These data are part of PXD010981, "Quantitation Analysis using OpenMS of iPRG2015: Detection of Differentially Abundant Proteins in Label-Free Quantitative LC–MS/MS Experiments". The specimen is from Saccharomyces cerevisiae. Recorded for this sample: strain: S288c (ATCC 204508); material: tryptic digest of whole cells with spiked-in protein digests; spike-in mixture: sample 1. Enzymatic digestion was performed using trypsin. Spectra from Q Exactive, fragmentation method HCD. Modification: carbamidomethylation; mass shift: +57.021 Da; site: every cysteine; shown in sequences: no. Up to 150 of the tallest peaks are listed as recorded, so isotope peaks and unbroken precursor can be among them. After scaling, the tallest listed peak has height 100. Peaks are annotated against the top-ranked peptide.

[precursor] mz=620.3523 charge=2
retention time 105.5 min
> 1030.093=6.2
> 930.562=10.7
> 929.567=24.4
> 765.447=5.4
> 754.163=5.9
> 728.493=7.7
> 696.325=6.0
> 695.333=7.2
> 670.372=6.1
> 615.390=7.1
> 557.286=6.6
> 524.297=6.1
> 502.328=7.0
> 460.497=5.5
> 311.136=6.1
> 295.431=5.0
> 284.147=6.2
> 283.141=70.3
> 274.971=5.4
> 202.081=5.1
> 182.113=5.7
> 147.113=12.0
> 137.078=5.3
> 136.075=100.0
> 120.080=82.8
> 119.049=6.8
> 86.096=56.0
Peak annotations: 147.113 (y1 +K) | 502.328 (y4 +ELL) | 728.493 (y6 +LI) | 929.567 (y8 +SN) | 311.136 (b2 +YF) | 283.141 (a2) | 202.081 (internal SN) | 86.096 (L/I immonium) | 120.080 (F immonium) | 136.075 (Y immonium) | 137.078 (Y immonium iso1) | 284.147 (a2 iso1) | 930.562 (y8 iso1)
Proposed peptide: YFSNLIELLK
Confidence in the match: 90%
Chemical formula: C60H94N12O16
Calculated mass: 1238.6911 Da
Matched intensity: 82%
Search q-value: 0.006
Protein: ATPase histone chaperone YTA7 (YTA7, P40340)
Residues whose order the peaks leave open: Y1-F2, S3-N4, E7-L9